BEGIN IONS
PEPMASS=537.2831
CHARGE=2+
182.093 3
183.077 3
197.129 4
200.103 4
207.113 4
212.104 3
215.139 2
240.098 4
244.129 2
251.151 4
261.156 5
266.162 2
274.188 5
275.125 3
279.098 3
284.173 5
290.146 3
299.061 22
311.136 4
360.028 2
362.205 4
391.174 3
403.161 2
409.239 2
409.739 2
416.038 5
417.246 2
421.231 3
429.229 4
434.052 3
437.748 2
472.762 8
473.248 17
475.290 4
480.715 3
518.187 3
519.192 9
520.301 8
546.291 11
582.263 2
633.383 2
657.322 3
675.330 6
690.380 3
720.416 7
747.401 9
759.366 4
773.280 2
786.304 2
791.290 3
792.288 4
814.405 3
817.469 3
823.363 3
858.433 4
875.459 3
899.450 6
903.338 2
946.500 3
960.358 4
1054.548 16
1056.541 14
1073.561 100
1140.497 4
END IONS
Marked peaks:
- y3+, 417.246
- y4+, 546.291
- y5+, 675.330
- y7++, 472.762
- b5+, 657.322
- b7+, 899.450
- y6-NH3+, 814.405
- a2+, 215.139
- prec+, 1073.561
What it could be:
1. ELREEIER 90%
Modifications: none; Formula: C44H76N14O17; Matched intensity: 36%; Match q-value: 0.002; From protein: GRIP domain-containing protein RUD3 (RUD3, Q12234); Taxon: Saccharomyces cerevisiae; Observed mass: 1072.552 Da

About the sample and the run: The sample was prepared from Saccharomyces cerevisiae. The sample: material: affinity pull-down eluate. Proteolysis was carried out with trypsin. These spectra were measured on Orbitrap Fusion Lumos. Processing: isotope clusters collapsed and converted to charge 1; other peaks left as measured.